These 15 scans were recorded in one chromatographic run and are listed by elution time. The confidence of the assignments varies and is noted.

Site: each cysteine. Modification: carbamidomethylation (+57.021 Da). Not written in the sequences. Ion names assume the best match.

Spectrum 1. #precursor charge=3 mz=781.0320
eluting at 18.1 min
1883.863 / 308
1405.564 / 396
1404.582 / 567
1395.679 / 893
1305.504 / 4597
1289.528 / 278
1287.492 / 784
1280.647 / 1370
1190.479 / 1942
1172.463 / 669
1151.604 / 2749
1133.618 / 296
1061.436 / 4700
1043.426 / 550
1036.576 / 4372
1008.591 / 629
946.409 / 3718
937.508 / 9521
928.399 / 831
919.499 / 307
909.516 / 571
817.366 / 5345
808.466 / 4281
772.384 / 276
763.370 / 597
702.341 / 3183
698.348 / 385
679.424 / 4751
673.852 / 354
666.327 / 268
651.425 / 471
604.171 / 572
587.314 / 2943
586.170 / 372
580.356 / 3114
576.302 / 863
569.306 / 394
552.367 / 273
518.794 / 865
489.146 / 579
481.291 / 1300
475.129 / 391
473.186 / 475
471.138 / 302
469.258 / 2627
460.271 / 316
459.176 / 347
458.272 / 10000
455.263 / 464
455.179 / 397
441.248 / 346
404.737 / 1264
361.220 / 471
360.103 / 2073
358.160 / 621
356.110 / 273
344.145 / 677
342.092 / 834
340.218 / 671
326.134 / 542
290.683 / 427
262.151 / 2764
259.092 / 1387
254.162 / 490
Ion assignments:
* 262.15 = y_2
* 361.22 = y_3
* 458.27 = y_4
* 587.31 = y_5
* 702.34 = y_6
* 817.37 = y_7
* 946.41 = y_8
* 1061.44 = y_9
* 1190.48 = y_10
* 1305.50 = y_11
* 1404.58 = y_12
* 254.16 = b_2
* 481.29 = b_4
* 580.36 = b_5
* 290.68 = b_5 2+
* 679.42 = b_6
* 340.22 = b_6 2+
* 808.47 = b_7
* 404.74 = b_7 2+
* 937.51 = b_8
* 469.26 = b_8 2+
* 1036.58 = b_9
* 518.79 = b_9 2+
* 1151.60 = b_10
* 576.30 = b_10 2+
* 1280.65 = b_11
* 1395.68 = b_12
* 441.25 = y_4-NH3
* 569.31 = y_5-H2O
* 928.40 = y_8-H2O
* 1043.43 = y_9-H2O
* 1172.46 = y_10-H2O
* 1287.49 = y_11-H2O
* 919.50 = b_8-H2O
* 651.43 = a_6
* 909.52 = a_8
* 259.09 = internal EE
* 326.13 = internal EVD-H2O
* 342.09 = internal DED-H2O
* 344.15 = internal EVD
* 358.16 = internal VEE
* 360.10 = internal DED
* 473.19 = internal EEVD
* 475.13 = internal DEDD
* 489.15 = internal DEDE
Suggested sequence: RPQVVVEEVDEDEDDEPVSR (prob. 99%)
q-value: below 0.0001

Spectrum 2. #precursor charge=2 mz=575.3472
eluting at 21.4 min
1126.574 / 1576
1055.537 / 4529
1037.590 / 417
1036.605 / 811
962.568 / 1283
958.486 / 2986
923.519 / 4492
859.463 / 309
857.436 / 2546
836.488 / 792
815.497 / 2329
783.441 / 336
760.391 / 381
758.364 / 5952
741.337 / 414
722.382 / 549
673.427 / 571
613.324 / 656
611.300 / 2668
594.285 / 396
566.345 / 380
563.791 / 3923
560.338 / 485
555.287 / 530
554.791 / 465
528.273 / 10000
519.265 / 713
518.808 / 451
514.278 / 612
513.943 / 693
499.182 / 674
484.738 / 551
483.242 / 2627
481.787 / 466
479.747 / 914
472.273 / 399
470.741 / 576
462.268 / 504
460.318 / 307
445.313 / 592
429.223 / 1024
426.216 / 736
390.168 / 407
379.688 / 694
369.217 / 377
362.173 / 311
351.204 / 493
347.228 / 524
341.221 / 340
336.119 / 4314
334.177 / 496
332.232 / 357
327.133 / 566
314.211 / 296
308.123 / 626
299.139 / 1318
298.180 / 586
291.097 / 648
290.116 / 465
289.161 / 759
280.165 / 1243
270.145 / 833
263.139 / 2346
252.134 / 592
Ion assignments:
* 332.23 = y_3
* 445.31 = y_4
* 560.34 = y_5
* 673.43 = y_6
* 836.49 = y_7
* 923.52 = y_8
* 462.27 = y_8 2+
* 1036.61 = y_9
* 518.81 = y_9 2+
* 314.21 = b_3
* 566.35 = precursor-H2O 2+
Suggested sequence: ILSYIDIGKK (prob. 90%)
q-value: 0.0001
Probable co-eluting peptide: DGYYVAPTVFQGHNR (3+), giving y_2 289.16, b_3 336.12, y_4 483.24, b_4 499.18, y_5 611.30, y_7 857.44, y_8 958.49, y_9 1055.54, y_10 1126.57

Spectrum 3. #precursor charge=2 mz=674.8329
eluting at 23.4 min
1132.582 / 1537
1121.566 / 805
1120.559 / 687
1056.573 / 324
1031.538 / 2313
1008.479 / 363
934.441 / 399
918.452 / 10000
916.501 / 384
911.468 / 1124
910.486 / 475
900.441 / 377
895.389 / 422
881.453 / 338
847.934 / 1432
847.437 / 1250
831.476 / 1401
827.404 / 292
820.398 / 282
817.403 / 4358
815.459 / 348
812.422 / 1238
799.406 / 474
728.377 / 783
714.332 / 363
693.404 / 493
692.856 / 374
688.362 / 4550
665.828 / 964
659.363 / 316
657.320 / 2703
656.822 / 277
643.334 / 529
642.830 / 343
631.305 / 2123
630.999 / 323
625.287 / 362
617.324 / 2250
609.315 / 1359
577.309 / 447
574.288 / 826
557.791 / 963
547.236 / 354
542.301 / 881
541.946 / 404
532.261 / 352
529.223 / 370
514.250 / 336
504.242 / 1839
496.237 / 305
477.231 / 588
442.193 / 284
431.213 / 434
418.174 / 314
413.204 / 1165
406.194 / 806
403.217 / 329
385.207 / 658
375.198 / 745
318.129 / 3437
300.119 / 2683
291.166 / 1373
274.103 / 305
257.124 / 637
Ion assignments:
* 375.20 = y_3
* 504.24 = y_4
* 617.32 = y_5
* 688.36 = y_6
* 817.40 = y_7
* 918.45 = y_8
* 1031.54 = y_9
* 1132.58 = y_10
* 318.13 = b_3
* 431.21 = b_4
* 532.26 = b_5
* 900.44 = y_8-H2O
* 557.79 = y_10-H2O 2+
* 300.12 = b_3-H2O
* 413.20 = b_4-H2O
* 514.25 = b_5-H2O
* 714.33 = b_7-H2O
* 403.22 = a_4
* 665.83 = precursor-H2O 2+
Suggested sequence: TDTLTEAIEEAR (prob. 99%)
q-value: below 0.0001

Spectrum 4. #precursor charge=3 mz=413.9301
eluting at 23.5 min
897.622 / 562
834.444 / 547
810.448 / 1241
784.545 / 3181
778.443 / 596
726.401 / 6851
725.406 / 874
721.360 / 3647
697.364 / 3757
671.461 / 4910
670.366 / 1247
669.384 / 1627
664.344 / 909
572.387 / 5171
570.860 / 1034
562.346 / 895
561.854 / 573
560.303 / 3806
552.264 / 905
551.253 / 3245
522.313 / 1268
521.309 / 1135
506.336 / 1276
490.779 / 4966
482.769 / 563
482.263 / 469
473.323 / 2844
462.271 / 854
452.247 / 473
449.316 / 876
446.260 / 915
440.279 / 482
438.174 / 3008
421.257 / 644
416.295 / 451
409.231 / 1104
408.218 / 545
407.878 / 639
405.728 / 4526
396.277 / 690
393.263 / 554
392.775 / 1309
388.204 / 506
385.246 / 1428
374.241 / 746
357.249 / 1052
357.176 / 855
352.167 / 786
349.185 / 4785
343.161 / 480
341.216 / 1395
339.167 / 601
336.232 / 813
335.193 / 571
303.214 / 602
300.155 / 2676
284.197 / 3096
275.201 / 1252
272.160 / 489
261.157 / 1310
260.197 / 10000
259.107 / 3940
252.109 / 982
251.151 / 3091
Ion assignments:
* 303.21 = y_2
* 416.30 = y_3
* 473.32 = y_4
* 572.39 = y_5
* 671.46 = y_6
* 336.23 = y_6 2+
* 784.55 = y_7
* 392.78 = y_7 2+
* 897.62 = y_8
* 449.32 = y_8 2+
* 506.34 = y_9 2+
* 570.86 = y_10 2+
* 343.16 = b_3
* 561.85 = y_10-H2O 2+
* 562.35 = y_10-NH3 2+
* 339.17 = internal ENL-H2O
* 341.22 = internal NLL
* 357.18 = internal ENL
Suggested sequence: VENLLVVGIKR (prob. 99%)
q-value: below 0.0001

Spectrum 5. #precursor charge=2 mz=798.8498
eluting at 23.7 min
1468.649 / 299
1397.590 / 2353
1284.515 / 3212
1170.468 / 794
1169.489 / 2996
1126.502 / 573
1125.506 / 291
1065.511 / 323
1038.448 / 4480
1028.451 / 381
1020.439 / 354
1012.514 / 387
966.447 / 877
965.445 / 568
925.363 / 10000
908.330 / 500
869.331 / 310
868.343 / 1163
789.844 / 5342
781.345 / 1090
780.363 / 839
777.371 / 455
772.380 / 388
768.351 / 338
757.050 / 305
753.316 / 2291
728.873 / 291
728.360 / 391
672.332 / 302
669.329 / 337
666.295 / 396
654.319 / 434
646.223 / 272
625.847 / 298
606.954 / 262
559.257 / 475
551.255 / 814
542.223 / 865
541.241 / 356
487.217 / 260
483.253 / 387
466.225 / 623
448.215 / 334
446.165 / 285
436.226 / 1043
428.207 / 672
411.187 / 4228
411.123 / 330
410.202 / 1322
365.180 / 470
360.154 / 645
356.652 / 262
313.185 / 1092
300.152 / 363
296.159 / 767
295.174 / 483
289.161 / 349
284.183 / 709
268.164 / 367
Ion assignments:
* 289.16 = y_2
* 436.23 = y_3
* 551.26 = y_4
* 666.30 = y_5
* 753.32 = y_6
* 868.34 = y_7
* 925.36 = y_8
* 1038.45 = y_9
* 1169.49 = y_10
* 1284.52 = y_11
* 1397.59 = y_12
* 1468.65 = y_13
* 313.19 = b_3
* 428.21 = b_4
* 559.26 = b_5
* 672.33 = b_6
* 908.33 = y_8-NH3
* 1020.44 = y_9-H2O
* 295.17 = b_3-H2O
* 296.16 = b_3-NH3
* 410.20 = b_4-H2O
* 411.19 = b_4-NH3
* 541.24 = b_5-H2O
* 542.22 = b_5-NH3
* 654.32 = b_6-H2O
* 1028.45 = b_10-H2O
* 789.84 = precursor-H2O 2+
* 300.15 = internal ALD
Suggested sequence: QALDMLGDSDDFNR (prob. 99%)
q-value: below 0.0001

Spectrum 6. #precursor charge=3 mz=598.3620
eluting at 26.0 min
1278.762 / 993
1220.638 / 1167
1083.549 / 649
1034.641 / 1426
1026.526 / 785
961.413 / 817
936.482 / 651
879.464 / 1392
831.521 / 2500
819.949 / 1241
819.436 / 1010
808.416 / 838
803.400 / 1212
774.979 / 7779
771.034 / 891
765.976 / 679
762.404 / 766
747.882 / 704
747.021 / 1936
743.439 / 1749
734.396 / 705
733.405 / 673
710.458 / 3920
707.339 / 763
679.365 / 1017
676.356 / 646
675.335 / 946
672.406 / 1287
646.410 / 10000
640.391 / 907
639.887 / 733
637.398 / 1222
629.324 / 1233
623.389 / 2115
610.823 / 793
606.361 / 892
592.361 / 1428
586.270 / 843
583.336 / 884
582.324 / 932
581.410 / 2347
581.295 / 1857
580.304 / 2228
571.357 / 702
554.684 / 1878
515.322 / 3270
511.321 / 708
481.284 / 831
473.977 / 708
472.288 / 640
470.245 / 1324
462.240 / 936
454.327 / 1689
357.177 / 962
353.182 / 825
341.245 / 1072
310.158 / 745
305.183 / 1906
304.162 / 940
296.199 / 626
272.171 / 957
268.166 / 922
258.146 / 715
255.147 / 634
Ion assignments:
* 305.18 = y_3
* 515.32 = y_5
* 646.41 = y_12 2+
* 710.46 = y_13 2+
* 473.98 = y_13 3+
* 774.98 = y_14 2+
* 831.52 = y_15 2+
* 554.68 = y_15 3+
* 1278.76 = b_11
* 639.89 = b_11 2+
* 637.40 = y_12-H2O 2+
* 765.98 = y_14-H2O 2+
* 592.36 = precursor-H2O 3+
* 268.17 = internal PLG
* 640.39 = b_11 2+ 13C
Suggested sequence: MLEKPSRPLLIPLGTK (prob. 45%) or MLEKPSRPLIIPLGTK (prob. 45%)

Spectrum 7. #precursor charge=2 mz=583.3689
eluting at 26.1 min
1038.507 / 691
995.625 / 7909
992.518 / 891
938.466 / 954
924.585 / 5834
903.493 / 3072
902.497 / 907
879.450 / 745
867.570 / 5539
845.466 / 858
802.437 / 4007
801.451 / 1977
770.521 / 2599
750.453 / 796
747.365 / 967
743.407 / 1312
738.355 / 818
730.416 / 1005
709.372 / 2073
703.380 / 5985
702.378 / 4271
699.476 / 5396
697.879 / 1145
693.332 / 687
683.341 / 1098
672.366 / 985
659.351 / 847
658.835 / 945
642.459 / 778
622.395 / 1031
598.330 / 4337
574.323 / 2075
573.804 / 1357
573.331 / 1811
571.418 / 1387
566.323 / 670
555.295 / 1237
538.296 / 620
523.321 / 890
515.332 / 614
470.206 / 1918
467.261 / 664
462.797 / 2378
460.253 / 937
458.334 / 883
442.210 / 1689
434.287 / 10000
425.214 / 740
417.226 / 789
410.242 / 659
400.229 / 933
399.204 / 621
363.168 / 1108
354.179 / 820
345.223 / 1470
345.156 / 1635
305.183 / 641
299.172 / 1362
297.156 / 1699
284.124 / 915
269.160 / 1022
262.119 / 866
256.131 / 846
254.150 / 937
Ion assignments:
* 458.33 = y_4
* 571.42 = y_5
* 642.46 = y_6
* 699.48 = y_7
* 770.52 = y_8
* 867.57 = y_9
* 434.29 = y_9 2+
* 924.59 = y_10
* 462.80 = y_10 2+
* 995.63 = y_11
* 299.17 = b_4
* 467.26 = b_6
* 297.16 = internal AGPA
* 410.24 = internal PAGAL
* 523.32 = internal PAGALL
Suggested sequence: AVAGPAGALLVVK (prob. 99%)
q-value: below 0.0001

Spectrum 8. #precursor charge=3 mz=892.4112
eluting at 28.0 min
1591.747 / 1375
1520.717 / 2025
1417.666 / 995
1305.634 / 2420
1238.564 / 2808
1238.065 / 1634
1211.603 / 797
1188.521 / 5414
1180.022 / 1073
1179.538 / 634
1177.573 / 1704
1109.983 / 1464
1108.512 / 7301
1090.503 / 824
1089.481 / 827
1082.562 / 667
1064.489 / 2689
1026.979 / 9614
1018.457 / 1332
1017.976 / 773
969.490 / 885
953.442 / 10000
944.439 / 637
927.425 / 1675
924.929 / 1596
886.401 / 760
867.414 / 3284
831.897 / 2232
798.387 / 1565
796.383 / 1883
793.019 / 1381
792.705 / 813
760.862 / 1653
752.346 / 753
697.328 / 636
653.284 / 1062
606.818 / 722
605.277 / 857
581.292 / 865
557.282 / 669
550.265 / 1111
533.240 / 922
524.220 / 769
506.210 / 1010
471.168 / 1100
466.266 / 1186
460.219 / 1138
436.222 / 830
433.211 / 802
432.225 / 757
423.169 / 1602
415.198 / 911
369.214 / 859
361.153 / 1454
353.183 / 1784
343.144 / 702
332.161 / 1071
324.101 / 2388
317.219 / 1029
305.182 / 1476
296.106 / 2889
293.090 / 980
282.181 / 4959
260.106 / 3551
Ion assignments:
* 305.18 = y_3
* 436.22 = y_4
* 550.27 = y_5
* 697.33 = y_6
* 798.39 = y_7
* 927.43 = y_8
* 1064.49 = y_9
* 1177.57 = y_10
* 1305.63 = y_12
* 1520.72 = y_14
* 760.86 = y_14 2+
* 1591.75 = y_15
* 796.38 = y_15 2+
* 831.90 = y_16 2+
* 867.41 = y_17 2+
* 924.93 = y_18 2+
* 953.44 = y_19 2+
* 1026.98 = y_20 2+
* 1108.51 = y_21 2+
* 1188.52 = y_22 2+
* 1238.07 = y_23 2+
* 460.22 = b_4
* 533.24 = y_5-NH3
* 944.44 = y_19-H2O 2+
* 1017.98 = y_20-H2O 2+
* 1018.46 = y_20-NH3 2+
* 1179.54 = y_22-H2O 2+
* 1180.02 = y_22-NH3 2+
* 282.18 = b_3-H2O
* 605.28 = b_5-H2O
* 752.35 = b_6-H2O
* 432.23 = a_4
* 886.40 = precursor-H2O 3+
* 260.11 = internal VC
* 296.11 = internal CY-CO
* 324.10 = internal CY
* 343.14 = internal TVC-H2O
* 361.15 = internal TVC
* 423.17 = internal VCY
* 471.17 = internal CYF
* 524.22 = internal TVCY
* 1238.56 = y_23 2+ 13C
Suggested sequence: VTVCYFGDAAASQGALHETFNMASK (prob. 99%)
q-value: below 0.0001

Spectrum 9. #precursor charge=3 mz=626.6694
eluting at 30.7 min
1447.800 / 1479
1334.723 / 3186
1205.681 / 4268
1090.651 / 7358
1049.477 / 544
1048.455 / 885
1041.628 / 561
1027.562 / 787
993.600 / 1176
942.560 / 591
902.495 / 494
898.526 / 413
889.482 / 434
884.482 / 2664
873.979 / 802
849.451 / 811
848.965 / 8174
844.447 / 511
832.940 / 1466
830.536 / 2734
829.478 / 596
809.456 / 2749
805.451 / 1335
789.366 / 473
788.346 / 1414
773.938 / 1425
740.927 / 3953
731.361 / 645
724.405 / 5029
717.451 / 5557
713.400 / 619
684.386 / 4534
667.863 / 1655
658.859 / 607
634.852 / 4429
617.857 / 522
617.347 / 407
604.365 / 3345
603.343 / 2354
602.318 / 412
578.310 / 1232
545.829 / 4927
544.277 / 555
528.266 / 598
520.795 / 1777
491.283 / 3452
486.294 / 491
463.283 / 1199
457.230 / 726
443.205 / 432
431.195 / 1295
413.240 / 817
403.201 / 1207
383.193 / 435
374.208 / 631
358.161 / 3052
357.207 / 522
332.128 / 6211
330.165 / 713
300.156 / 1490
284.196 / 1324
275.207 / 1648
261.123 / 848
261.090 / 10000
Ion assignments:
* 275.21 = y_2
* 491.28 = y_4
* 604.37 = y_5
* 717.45 = y_6
* 830.54 = y_7
* 993.60 = y_8
* 1090.65 = y_9
* 545.83 = y_9 2+
* 1205.68 = y_10
* 603.34 = y_10 2+
* 1334.72 = y_11
* 667.86 = y_11 2+
* 1447.80 = y_12
* 724.41 = y_12 2+
* 773.94 = y_13 2+
* 809.46 = y_14 2+
* 873.98 = y_15 2+
* 261.09 = b_2
* 332.13 = b_3
* 431.20 = b_4
* 544.28 = b_5
* 788.35 = b_7
* 1048.46 = b_9
* 658.86 = y_11-H2O 2+
* 403.20 = a_4
* 261.12 = internal PY
* 284.20 = internal AVL
* 300.16 = internal EAV
* 330.17 = internal ISE
* 358.16 = internal LED
* 374.21 = internal PYI
* 413.24 = internal EAVL
* 457.23 = internal VLED
Suggested sequence: MEAVLEDPYILISEKK (prob. 99%)
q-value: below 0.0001

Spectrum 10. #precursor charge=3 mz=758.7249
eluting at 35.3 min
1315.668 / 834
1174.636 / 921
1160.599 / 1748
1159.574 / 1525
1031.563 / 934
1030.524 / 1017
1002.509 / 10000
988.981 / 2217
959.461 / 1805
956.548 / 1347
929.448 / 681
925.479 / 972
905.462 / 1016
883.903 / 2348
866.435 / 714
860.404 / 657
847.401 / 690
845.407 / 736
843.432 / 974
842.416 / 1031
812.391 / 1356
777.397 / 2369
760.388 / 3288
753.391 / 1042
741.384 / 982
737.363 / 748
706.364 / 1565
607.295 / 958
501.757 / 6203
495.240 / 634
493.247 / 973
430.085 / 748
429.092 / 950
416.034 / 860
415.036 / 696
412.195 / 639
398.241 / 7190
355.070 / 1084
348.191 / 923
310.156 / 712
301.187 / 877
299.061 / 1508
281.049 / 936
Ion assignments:
* 607.30 = y_5
* 706.36 = y_6
* 777.40 = y_7
* 905.46 = y_8
* 1002.51 = y_9
* 501.76 = y_9 2+
* 1315.67 = y_12
* 348.19 = b_3
* 1030.52 = b_10
* 1159.57 = b_11
* 493.25 = y_9-NH3 2+
* 842.42 = b_8-H2O
* 412.20 = internal PAGW
Suggested sequence: YALPAGWTVAELPQAVEETTK (prob. 90%)
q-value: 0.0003

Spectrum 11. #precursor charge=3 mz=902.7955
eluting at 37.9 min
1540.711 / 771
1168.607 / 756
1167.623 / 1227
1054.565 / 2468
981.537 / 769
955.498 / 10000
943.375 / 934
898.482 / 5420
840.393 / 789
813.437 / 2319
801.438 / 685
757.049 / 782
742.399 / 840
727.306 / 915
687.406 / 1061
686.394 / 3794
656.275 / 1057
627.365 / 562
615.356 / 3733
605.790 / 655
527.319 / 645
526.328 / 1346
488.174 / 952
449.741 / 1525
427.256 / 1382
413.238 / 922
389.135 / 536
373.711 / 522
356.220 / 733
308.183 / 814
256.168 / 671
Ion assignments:
* 615.36 = y_5
* 308.18 = y_5 2+
* 686.39 = y_6
* 801.44 = y_7
* 898.48 = y_8
* 449.74 = y_8 2+
* 955.50 = y_9
* 1054.57 = y_10
* 356.22 = b_3
* 427.26 = b_4
* 526.33 = b_5
* 627.37 = b_6
* 742.40 = b_7
* 813.44 = b_8
* 981.54 = b_10
* 413.24 = internal LEAV
* 488.17 = internal EGWD
Suggested sequence: ILEAVTDAPAEGWDALVGPDAPPFVR (prob. 99%)
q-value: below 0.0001

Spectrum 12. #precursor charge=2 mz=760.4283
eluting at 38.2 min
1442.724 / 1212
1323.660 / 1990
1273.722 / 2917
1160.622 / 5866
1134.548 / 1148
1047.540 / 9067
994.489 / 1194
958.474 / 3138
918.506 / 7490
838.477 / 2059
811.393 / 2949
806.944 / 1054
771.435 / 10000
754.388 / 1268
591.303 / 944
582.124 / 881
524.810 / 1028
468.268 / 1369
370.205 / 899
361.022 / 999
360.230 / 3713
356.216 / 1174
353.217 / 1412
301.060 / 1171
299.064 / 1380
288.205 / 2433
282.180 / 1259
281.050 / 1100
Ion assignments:
* 771.44 = y_7
* 918.51 = y_8
* 1047.54 = y_9
* 1160.62 = y_10
* 1273.72 = y_11
* 360.23 = b_3
* 356.22 = internal LLE
Suggested sequence: FVLLEFPSVELAR (prob. 90%)
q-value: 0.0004

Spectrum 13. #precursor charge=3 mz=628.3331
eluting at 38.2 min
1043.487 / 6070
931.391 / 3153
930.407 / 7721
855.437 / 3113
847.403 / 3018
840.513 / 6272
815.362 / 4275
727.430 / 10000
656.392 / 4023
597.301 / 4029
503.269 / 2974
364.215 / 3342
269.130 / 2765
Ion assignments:
* 597.30 = y_5
* 930.41 = y_8
* 1043.49 = y_9
* 656.39 = b_6
* 727.43 = b_7
* 364.22 = b_7 2+
* 840.51 = b_8
* 855.44 = y_16-NH3 2+
Suggested sequence: RIAAPFAILDSMYTASR (prob. 90%)
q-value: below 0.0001

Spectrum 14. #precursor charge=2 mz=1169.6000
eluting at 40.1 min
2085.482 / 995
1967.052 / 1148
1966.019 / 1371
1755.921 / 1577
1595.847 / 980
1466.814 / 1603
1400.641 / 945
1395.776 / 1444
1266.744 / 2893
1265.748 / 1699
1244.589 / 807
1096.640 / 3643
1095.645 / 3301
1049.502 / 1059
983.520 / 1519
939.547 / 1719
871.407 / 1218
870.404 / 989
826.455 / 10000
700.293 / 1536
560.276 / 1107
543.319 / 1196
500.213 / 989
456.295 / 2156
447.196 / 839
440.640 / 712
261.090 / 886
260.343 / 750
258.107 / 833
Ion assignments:
* 456.30 = y_4
* 543.32 = y_5
* 826.46 = y_7
* 939.55 = y_8
* 1095.65 = y_10
* 1265.75 = y_12
* 261.09 = b_2
* 258.11 = internal AEG
* 1096.64 = y_10 13C
Suggested sequence: EMLPLCEAEGIGVIPWSPLAR (prob. 90%)
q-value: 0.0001

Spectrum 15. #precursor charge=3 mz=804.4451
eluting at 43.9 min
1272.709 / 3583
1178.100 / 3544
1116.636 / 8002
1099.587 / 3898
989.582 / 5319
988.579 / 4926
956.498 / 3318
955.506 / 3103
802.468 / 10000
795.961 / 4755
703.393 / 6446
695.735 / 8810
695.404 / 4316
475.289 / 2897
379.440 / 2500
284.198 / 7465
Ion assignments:
* 475.29 = y_4
* 703.39 = y_6
* 802.47 = y_7
* 988.58 = y_9
* 1116.64 = y_11
* 1272.71 = y_13
* 284.20 = b_3
* 955.51 = b_9
* 1099.59 = y_11-NH3
* 989.58 = y_9 13C
Suggested sequence: AVIVEEGWALAGVGASVVDIIQSK (prob. 90%)
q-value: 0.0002

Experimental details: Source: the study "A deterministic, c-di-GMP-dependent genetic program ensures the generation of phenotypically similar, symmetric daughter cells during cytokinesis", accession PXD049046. The sample material stems from Myxococcus xanthus. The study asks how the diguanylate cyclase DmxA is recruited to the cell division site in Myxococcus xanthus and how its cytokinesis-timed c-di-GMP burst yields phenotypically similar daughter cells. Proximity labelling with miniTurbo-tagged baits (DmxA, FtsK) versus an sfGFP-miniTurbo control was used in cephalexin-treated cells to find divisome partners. Sample details: material: cells; treatment: biotin 100 µM and cephalexin 35 µg/ml; time: 4 h; medium: 1% CTT liquid medium; extract: streptavidin enrichment of biotinylated proteins, on-bead tryptic digest. Enzyme: trypsin. Fragmentation was carried out by HCD, with Orbitrap Exploris 480 as the instrument.